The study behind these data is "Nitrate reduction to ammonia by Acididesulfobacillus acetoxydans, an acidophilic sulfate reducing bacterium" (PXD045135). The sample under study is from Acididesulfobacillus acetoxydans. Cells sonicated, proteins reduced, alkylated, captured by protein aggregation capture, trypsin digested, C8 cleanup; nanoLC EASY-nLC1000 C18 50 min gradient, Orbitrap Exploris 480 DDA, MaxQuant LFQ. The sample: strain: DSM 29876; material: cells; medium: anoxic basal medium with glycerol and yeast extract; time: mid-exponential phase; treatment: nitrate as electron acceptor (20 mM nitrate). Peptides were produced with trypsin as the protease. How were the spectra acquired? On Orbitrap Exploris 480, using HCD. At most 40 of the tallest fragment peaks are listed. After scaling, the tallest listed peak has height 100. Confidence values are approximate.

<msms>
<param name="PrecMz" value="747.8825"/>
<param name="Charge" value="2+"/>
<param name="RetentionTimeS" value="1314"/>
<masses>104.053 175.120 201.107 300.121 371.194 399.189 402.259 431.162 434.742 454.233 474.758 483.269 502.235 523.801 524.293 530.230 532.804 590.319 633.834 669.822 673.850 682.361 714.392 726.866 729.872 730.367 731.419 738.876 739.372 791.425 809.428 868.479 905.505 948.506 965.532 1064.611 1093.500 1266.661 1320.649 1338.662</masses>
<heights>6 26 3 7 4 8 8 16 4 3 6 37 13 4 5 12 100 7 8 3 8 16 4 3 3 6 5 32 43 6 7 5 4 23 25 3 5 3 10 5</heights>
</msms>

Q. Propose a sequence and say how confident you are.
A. MPSDVPHSLEARR (very strong)

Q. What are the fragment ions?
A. imm(M) (104.053); y1 (175.120); a2 (201.107); internal PSD (300.121); internal PSDV (399.189); y3 (402.259); b4 (431.162); y7^2+ (434.742); y8-17^2+ (474.758); y8^2+ (483.269); a5 (502.235); y9-18^2+ (523.801); y9-17^2+ (524.293); b5 (530.230); y9^2+ (532.804); y10^2+ (590.319); y11^2+ (633.834); y12-17^2+ (673.850); y12^2+ (682.361); y6-17 (714.392); y6 (731.419); precursor-18^2+ (738.876); precursor-17^2+ (739.372); y7 (868.479); y8-17 (948.506); y8 (965.532); b10 (1093.500); y11 (1266.661); b12 (1320.649)